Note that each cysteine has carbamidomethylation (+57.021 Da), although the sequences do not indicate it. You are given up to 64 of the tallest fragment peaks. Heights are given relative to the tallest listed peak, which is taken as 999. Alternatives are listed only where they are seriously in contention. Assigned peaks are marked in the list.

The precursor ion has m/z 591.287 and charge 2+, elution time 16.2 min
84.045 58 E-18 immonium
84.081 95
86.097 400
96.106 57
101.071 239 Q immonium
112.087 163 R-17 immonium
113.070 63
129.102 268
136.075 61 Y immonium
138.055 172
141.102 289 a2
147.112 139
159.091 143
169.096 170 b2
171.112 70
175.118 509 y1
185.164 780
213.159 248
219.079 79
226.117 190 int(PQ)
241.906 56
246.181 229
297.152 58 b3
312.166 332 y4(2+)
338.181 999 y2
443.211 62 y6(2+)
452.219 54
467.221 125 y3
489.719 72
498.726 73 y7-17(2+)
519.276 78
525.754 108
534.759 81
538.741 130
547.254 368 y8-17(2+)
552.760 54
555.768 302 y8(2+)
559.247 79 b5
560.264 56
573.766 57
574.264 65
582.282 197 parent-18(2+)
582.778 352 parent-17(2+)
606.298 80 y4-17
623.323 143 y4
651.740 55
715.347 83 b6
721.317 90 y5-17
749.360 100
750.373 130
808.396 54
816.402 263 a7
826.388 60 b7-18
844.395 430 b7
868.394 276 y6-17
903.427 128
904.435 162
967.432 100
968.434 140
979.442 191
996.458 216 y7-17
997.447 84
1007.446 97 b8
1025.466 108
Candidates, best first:
1) APQFDREYR (confidence 99%)
Elemental formula: C52H76N16O16 | Monoisotopic mass: 1180.5625 Da | Share of listed intensity explained: 57% | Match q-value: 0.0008 | Source protein: LTD domain-containing protein (ASPBRDRAFT_61553, A0A1L9V2F2) | Residues: 42-50 | Taxon: Aspergillus brasiliensis | Residues the ladder does not order: F4-D5

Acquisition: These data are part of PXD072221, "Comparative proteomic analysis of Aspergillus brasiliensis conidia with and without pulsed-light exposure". Sampled organism(s): Aspergillus brasiliensis CBS 101740. The sample: strain: CBS 101740; material: conidia; treatment: untreated control; dose: 0 J/cm2. Digestion of the proteins employed trypsin. Mass spectrometer: Q Exactive HF.